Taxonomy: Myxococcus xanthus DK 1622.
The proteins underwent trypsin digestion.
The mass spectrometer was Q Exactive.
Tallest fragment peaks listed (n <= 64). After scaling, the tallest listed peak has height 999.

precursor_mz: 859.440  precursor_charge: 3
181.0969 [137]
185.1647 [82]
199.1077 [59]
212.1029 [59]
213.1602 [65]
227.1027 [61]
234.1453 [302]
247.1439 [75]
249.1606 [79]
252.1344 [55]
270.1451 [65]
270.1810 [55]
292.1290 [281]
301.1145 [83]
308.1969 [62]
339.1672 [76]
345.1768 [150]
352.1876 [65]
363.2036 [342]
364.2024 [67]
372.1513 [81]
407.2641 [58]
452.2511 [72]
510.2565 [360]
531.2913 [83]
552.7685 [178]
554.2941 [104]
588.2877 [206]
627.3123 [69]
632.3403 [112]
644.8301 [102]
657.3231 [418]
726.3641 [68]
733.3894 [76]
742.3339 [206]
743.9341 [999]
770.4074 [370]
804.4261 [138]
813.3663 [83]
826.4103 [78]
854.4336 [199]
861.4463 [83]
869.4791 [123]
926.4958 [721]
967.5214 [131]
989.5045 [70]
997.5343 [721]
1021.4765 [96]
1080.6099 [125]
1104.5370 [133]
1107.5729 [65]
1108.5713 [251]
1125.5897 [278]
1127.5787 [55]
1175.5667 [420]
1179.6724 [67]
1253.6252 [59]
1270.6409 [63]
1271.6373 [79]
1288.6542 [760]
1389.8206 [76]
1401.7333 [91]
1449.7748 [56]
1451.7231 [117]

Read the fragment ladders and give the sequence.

Charge 3+ and m/z 859.440 put the neutral mass of the precursor at 2575.298 Da.

y series from the C-terminal end, starting value H2O + H+ (19.018):
y2 234.1453: +215.1275 = a gap that may be K + S (this step gives no order)
y4 510.2565: +276.1112 = a gap that may be E + F (this step gives no order)
y5 657.3231: +147.0666 = F
y6 770.4074: +113.0843 = L/I
y7 869.4791: +99.0717 = V
y8 926.4958: +57.0167 = G
y9 997.5343: +71.0385 = A
y10 1125.5897: +128.0554 = Q
y12 1401.7333: +276.1436 = a gap that may be L/I + Y (this step gives no order)
MH+ - last y ion: 1174.57 = an unassigned stretch

b-ion ladder, read starting at the N-terminus, from a single proton (1.007):
b? 363.2036: +362.1963 = an unassigned stretch
b? 531.2913: +168.0877 = a gap that may be A + P (this step gives no order)
b? 632.3403: +101.0490 = T
b? 733.3894: +101.0491 = T
b? 804.4261: +71.0367 = A
b? 861.4463: +57.0202 = G
b? 989.5045: +128.0582 = Q
b? 1104.5370: +115.0325 = D
b? 1175.5667: +71.0297 = A
b? 1288.6542: +113.0875 = L/I
b? 1451.7231: +163.0689 = Y

What the steps support is (362.1963 Da)(168.0877 Da)TTAGQDALYQAGVLF(276.1112 Da)(215.1275 Da); they leave the rest open. I and L are not distinguished.

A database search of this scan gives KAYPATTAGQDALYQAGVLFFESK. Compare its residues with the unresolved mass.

362.1963 = KAY (calculated 362.195)
168.0877 = PA (calculated 168.090)
276.1112 = FE (calculated 276.111)
215.1275 = SK (calculated 215.127)
Its calculated mass is 2575.296 Da, and the precursor gives 2575.298.

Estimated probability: 99%
Explained peaks:
- VL-CO internal, 185.1647
- VL internal, 213.1602
- y2, 234.1453
- PAT-H2O internal, 252.1344
- PAT internal, 270.1451
- GVL internal, 270.1810
- YQ internal, 292.1290
- GQD internal, 301.1145
- y3-H2O, 345.1768
- b3, 363.2036
- AGQD internal, 372.1513
- y4, 510.2565
- b5, 531.2913
- b11++, 552.7685
- y10-H2O++, 554.2941
- b12++, 588.2877
- b6, 632.3403
- b13++, 644.8301
- y5, 657.3231
- b14++, 726.3641
- b7, 733.3894
- y6, 770.4074
- b8, 804.4261
- b9, 861.4463
- y7, 869.4791
- y8, 926.4958
- b10, 989.5045
- y9, 997.5343
- b11, 1104.5370
- b21++, 1107.5729
- y10-NH3, 1108.5713
- y10, 1125.5897
- b12, 1175.5667
- b13-H2O, 1270.6409
- b13-NH3, 1271.6373
- b13, 1288.6542
- y12, 1401.7333
- b14, 1451.7231